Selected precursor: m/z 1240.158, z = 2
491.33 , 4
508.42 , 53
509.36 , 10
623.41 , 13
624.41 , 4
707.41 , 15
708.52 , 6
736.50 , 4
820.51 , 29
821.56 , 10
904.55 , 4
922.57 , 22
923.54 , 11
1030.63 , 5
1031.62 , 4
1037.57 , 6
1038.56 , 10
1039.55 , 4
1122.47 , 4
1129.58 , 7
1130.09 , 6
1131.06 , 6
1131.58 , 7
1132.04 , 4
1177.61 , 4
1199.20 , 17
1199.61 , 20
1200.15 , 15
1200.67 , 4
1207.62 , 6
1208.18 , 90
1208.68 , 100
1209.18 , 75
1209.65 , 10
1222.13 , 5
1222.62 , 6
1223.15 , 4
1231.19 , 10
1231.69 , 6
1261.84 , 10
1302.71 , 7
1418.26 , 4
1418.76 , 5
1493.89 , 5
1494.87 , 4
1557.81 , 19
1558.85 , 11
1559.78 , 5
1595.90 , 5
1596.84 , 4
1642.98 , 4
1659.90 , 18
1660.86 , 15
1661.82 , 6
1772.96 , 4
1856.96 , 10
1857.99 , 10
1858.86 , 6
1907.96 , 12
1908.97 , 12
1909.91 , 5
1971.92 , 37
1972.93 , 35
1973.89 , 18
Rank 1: [iTRAQ8plex]-SVSELPIM[Oxidation]HQDWLN[Deamidated]GK[iTRAQ8plex]
ID confidence: 99%
Also possible: -
Modified residues: an iTRAQ 8-plex tag on the N-terminus, oxidation on M8, deamidation on N14 and an iTRAQ 8-plex tag on K16 | Elemental formula: C96[13C]14H175N27[15N]2O33S | Calculated monoisotopic mass: 2478.3038 Da | Share of listed intensity explained: 43% | Observed mass: 2478.301 Da
Annotation: 508.42 is y2, 623.41 is y3, 736.50 is y4, 922.57 is y5, 1037.57 is y6, 1302.71 is y8, 1659.90 is y11, 1772.96 is y12, 707.41 is b4, 820.51 is b5, 1030.63 is b7, 1177.61 is b8, 1557.81 is b11, 1856.96 is b13, 1971.92 is b14, 904.55 is y5-H2O, 1642.98 is y11-NH3, 1231.19 is precursor-H2O^2, 509.36 is y2 iso1, 624.41 is y3 iso1, 708.52 is b4 iso1, 821.56 is b5 iso1, 923.54 is y5 iso1, 1031.62 is b7 iso1, 1558.85 is b11 iso1, 1660.86 is y11 iso1, 1857.99 is b13 iso1, 1972.93 is b14 iso1

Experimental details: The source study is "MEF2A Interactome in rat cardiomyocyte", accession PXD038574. The biological source of the sample is Rattus norvegicus. Anti-Flag magnetic bead IP, acidic elution, trypsin digestion, iTRAQ 6-plex labelling, pooled, C18 desalting and high-pH reversed-phase fractionation; nano-LC C18 on Orbitrap Fusion with SPS-MS3 quantification. Recorded for this sample: strain: Sprague Dawley; material: primary neonatal cardiomyocytes; treatment: anti-Flag immunoprecipitation; medium: DMEM/F12 with 10% fetal bovine serum; mixed conditions: 3 Flag-MEF2A transfected and 3 non-transfected control IPs. The protein sample was treated with trypsin for digestion. Precursors were fragmented using CID; instrument: Orbitrap Fusion. Fragment masses are of low resolution, good to about 0.5 m/z.